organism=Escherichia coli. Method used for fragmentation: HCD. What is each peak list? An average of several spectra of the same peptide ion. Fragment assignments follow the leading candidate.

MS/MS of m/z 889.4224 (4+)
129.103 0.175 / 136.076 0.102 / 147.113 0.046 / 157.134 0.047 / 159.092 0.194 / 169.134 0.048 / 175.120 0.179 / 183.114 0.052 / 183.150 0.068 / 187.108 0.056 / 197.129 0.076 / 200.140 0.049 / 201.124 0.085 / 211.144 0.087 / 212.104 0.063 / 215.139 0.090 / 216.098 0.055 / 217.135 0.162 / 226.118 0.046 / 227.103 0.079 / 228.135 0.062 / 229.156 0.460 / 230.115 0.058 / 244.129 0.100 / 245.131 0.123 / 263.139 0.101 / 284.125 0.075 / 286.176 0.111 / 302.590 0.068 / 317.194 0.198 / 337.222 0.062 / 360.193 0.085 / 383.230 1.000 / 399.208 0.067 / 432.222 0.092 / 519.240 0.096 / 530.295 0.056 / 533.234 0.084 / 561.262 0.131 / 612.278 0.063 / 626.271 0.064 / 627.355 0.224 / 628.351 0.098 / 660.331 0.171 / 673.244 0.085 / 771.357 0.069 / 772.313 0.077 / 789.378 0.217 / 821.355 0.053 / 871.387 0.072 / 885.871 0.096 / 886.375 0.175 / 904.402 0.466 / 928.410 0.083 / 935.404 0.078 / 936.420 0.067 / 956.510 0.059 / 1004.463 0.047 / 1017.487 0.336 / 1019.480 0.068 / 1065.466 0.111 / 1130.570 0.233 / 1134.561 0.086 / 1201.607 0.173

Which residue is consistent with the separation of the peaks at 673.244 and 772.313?
The interval measures 99.069 and matches valine (V), residue mass 99.068.

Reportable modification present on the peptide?
Modifications to report: none.

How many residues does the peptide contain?
31 residues.

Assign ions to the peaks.
ion	m/z
y1 +R	175.120
y3 +AA	317.194
y4 +D	432.222
y5 +E	561.262
y6 +V	660.331
y7 +E	789.378
y8 +D	904.402
y9 +L	1017.487
y10 +L	1130.570
y11 +A	1201.607
b6	673.244
b7 +V	772.313
b8 +V	871.387
b9 +G	928.410
b10 +H	1065.466
b10++	533.234
b11++ +W	626.271
b14++ +FNE	821.355
b15++ +E	885.871
b16++ +V	935.404
y7-H2O	771.357
y8-H2O	886.375
NL-CO internal	200.140
NL internal	228.135
immonium W	159.092

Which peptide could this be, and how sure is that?
MSMGHEVVGHWFNEEVKENLALLDEVEDAAR (confident)

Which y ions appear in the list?
y1, y3, y4, y5, y6, y7, y8, y9, y10 and y11.